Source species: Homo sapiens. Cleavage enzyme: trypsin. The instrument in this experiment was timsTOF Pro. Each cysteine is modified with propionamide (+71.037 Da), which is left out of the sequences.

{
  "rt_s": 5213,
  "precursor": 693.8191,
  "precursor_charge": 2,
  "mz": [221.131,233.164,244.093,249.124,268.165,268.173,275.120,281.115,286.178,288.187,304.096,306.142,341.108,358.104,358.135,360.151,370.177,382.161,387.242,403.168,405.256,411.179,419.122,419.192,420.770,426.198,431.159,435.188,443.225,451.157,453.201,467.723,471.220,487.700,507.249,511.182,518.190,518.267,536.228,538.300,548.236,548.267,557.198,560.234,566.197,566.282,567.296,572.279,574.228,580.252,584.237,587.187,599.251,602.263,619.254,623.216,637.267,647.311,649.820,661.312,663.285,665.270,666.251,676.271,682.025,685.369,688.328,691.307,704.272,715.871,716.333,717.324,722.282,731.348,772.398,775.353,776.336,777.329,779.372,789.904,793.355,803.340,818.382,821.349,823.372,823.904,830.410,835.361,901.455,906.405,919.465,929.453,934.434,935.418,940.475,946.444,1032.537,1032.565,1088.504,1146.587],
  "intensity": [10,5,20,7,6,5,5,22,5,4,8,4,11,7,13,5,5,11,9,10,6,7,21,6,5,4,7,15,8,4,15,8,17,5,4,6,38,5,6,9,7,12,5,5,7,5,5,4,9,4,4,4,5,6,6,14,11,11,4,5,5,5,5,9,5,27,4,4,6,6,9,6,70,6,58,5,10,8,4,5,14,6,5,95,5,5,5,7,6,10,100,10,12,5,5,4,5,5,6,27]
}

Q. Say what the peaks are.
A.
y2 281.115
y3 382.161
y4 453.201
y5 566.282
b3 403.168
b4 518.190
b5 665.270
b6 722.282
b7 821.349
b8 934.434
y4-H2O 435.188
y5-H2O 548.267
b6-H2O 704.272
b7-H2O 803.340
b10-H2O 1088.504
a5 637.267
a7 793.355
internal IAT-H2O 268.165
internal IAT 286.178
internal CED 419.122
internal DFGV 419.192

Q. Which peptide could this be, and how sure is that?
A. VCEDFGVIATFD - 99%

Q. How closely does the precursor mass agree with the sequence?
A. Calc. m/z 693.8159, error +4.6 ppm.

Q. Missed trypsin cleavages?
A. No site was missed.

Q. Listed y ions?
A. y2, y3, y4 and y5.